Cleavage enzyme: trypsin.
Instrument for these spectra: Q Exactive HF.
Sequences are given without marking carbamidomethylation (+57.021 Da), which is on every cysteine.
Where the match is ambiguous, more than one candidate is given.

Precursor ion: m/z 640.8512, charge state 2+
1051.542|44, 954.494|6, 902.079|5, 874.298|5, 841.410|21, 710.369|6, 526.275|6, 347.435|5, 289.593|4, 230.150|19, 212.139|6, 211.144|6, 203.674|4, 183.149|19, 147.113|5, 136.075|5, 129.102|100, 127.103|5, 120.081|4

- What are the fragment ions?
  120.081 [immonium F] | 129.102 [y1-H2O] | 147.113 [y1] | 183.149 [int PL-CO] | 211.144 [int PL] | 212.139 [b2-H2O] | 230.150 [b2] | 526.275 [y9++] | 710.369 [y6] | 841.410 [y7] | 954.494 [y8] | 1051.542 [y9]

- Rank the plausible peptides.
  TKPLMTEFSVK [99%]